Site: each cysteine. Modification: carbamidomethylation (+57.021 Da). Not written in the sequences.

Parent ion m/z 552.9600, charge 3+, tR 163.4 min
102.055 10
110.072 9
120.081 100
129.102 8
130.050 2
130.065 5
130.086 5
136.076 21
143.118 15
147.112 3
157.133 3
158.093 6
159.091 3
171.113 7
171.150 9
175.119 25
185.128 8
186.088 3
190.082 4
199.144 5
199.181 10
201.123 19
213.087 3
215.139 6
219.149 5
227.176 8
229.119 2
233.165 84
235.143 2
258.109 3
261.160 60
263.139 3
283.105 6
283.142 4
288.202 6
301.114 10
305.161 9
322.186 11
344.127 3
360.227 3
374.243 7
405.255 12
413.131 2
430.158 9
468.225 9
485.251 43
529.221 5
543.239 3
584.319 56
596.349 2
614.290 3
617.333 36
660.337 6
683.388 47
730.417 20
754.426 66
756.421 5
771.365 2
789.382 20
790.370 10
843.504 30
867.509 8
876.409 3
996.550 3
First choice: LFVDGQEIAVVYFR at M+1
How sure: fairly confident
Lower-ranked matches: LFVDGQ[Deamidated]EIAVVYFR, doubtful
Chemical formula: C79H118N18O21
Theoretical neutral mass: 1654.8719 Da
Matched intensity: 73%
Bond coverage: 10 of 13
Source protein: Glutathione synthetase (GSS, P48637)
Position in protein: 254-267
Stretches of unproven order: L1-F2, D4-Q6
Identified fragments (best match): Imm-E (102.055); Imm-F (120.081); Imm-Y (136.076); int(AV-CO) (143.118); int(IA-CO) (157.133); y1-NH3+ (158.093); int(AV) (171.113); int(VV-CO) (171.150); y1+ (175.119); int(IA) (185.128); int(GQ) (186.088); int(VV) (199.144); a2+ (233.165); int(VY-CO) (235.143); int(QE) (258.109); b2+ (261.160); int(VY) (263.139); int(DGQ) (301.114); y2-NH3+ (305.161); y2+ (322.186); b3+ (360.227); int(DGQE) (430.158); y3-NH3+ (468.225); y3+ (485.251); y4+ (584.319); b6+ (660.337); y5+ (683.388); y6+ (754.426); b7-H2O+ (771.365); b7+ (789.382); y7+ (867.509); y8+ (996.550)

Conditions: Organism: Homo sapiens. Experimental condition: material: prostate tissue, FFPE radical prostatectomy; method: Super-SILAC spike-in standard, Q Exactive; extract: whole cell protein extract, FASP digest, SAX fractionation. The digesting enzyme was trypsin. Fragmentation technique: HCD.